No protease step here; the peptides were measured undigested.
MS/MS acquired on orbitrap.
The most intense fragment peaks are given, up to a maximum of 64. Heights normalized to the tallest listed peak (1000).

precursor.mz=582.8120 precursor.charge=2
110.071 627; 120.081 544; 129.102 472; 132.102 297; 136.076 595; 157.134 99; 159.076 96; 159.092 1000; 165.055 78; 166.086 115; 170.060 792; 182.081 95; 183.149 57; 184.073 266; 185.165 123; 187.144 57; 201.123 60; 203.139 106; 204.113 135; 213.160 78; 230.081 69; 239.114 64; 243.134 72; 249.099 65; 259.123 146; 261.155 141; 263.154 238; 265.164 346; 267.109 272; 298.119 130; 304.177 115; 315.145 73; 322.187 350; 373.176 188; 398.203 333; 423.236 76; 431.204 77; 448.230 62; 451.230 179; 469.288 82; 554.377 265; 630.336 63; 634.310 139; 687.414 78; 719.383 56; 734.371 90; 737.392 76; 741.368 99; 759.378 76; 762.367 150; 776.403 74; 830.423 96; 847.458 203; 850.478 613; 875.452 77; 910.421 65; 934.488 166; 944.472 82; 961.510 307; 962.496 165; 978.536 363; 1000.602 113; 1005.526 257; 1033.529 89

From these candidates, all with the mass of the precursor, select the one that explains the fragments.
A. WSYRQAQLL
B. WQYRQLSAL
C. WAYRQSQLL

B, peptide WQYRQLSAL.

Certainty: almost certain
Fragment ions: {"132.102": "y1", "203.139": "y2", "687.414": "y6", "850.478": "y7", "978.536": "y8", "315.145": "b2", "634.310": "b4", "762.367": "b5", "875.452": "b6", "1033.529": "b8", "961.510": "y8-NH3", "298.119": "b2-NH3", "373.176": "b5-NH3(2+)", "944.472": "b7-H2O", "734.371": "a5", "847.458": "a6", "1005.526": "a8", "448.230": "int QYR", "136.076": "Imm-Y", "159.092": "Imm-W"}